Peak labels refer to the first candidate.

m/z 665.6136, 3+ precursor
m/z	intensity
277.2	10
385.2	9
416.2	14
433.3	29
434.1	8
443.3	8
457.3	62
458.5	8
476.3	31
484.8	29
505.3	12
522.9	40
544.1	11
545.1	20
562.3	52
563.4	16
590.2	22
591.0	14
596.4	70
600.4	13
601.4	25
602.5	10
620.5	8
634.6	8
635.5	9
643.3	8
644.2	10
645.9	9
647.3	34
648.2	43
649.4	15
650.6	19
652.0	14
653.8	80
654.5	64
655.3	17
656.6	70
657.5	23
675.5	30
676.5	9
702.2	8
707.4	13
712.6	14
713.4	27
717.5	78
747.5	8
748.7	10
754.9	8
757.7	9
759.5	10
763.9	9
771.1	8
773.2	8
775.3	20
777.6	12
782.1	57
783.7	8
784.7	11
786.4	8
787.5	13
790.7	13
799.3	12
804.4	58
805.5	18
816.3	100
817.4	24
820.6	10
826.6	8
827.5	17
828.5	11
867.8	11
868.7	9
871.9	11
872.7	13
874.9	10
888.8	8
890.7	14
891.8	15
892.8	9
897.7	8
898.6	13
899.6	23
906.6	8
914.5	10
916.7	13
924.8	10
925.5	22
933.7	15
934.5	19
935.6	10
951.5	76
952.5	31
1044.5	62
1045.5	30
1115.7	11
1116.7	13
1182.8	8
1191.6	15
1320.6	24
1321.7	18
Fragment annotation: 433.3 is y4, 562.3 is y5, 675.5 is y6, 804.4 is y7, 951.5 is y8, 476.3 is y8 2+, 647.3 is y11 2+, 816.3 is b8, 457.3 is b9 2+, 1044.5 is b10, 522.9 is b10 2+, 1191.6 is b11, 596.4 is b11 2+, 1320.6 is b12, 717.5 is b13 2+, 782.1 is b14 2+, 867.8 is b16 2+, 924.8 is b17 2+, 416.2 is y4-NH3, 787.5 is y7-NH3, 934.5 is y8-NH3, 897.7 is y16-NH3 2+, 799.3 is b8-NH3, 434.1 is y4 13C, 563.4 is y5 13C, 676.5 is y6 13C, 805.5 is y7 13C, 817.4 is b8 13C, 935.6 is y8-NH3 13C, 952.5 is y8 13C, 1045.5 is b10 13C, 1321.7 is b12 13C
Proposed peptide: SPASDDENPMFELEN[Deamidated]GNK (likely, 80%); else SPASDDENPMFELENGN[Deamidated]K (long shot, 10%)
Neutral mass: 1993.819 Da

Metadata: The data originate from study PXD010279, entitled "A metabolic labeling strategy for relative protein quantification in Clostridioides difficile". The sample is from Clostridioides difficile 630. Recorded for this sample: strain: 630Δerm; material: cells; extract: cytosolic protein fraction; medium: brain heart infusion (BHI) complex medium; time: late exponential phase; internal standard: 15N-labelled cells grown on 15N-CDCM. Digestion: trypsin. Run on LTQ Orbitrap Velos, fragmented with CID. Fragment tolerance: 0.5 m/z.